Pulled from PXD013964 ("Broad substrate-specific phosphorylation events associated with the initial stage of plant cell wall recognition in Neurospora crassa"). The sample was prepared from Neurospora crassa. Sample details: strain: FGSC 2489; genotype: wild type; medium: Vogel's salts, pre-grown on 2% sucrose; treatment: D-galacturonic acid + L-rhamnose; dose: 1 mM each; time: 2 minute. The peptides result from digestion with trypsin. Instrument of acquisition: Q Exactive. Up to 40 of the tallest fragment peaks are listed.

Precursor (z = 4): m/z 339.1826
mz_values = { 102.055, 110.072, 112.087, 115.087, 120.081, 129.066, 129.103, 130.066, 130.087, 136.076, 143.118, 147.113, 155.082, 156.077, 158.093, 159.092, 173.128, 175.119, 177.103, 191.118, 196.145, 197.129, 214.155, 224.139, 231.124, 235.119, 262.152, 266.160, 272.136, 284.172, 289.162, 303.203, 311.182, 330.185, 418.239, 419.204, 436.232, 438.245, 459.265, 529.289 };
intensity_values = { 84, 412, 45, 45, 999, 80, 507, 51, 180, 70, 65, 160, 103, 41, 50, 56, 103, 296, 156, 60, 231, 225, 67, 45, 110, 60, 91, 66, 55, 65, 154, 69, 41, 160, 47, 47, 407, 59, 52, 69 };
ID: EAVKHFGFGPHK
P(correct): 90%
Next best: none found
Modified residues: none
Molecular formula: C64H92N18O15
Theoretical neutral mass: 1352.6990 Da
Precursor mass error: +1.7 ppm
Matched intensity: 48%
Protein: 60S ribosomal protein L18 (NCU03988, Q7RXJ4)
Location: 145-156
Protein's organism: Neurospora crassa
Order taken from the database: E1-A2, V3-F8
Matched peaks: 147.113 = y1; 284.172 = y2; 191.118 = y3^2; 438.245 = y4; 289.162 = y10^4; 129.103 = y1-H2O; 130.087 = y1-NH3; 266.160 = y2-H2O; 102.055 = a1; 110.072 = imm H; 120.081 = imm F